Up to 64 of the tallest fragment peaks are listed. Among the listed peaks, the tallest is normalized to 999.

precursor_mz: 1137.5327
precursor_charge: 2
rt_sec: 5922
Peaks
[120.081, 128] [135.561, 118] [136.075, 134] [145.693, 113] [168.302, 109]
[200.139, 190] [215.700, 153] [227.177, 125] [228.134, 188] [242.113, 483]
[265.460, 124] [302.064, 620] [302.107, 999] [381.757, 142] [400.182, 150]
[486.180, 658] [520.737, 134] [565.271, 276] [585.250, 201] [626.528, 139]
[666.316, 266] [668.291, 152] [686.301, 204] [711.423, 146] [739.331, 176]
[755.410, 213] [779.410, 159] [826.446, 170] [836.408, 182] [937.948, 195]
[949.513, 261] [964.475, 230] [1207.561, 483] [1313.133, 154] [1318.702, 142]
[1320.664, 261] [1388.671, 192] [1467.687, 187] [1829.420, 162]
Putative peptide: NLGDPYFM(+15.99)INENAITGGEFR
Assignment confidence: fairly confident
Not ruled out: none in contention
Modified residues: oxidation on M8 | Molecular formula: C100H148N26O33S | Calculated monoisotopic mass: 2273.0423 Da | Precursor error: +3.8 ppm | Intensity explained: 31% | Backbone bonds with an ion: 9 of 19 | Neutral mass: 2273.051 Da | Residues whose order the peaks leave open: N1-L2, G3-D4, P5-F7, N10-E11, N12-A13, G16-R20
Interpreted peaks: 565.27: y5, 666.32: y6, 779.41: y7, 964.48: y9, 1207.56: y11, 1320.66: y12, 1467.69: y13, 937.95: y16(2+), 228.13: b2, 400.18: b4, 200.14: a2, 120.08: Imm-F, 136.08: Imm-Y

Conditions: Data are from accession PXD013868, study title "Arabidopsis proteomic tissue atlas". The sample was sourced from Arabidopsis thaliana. Sample conditions: strain: Columbia-0; genotype: wild type. Protein cleavage by trypsin. For these measurements the instrument was Q Exactive HF and fragmentation was done by HCD.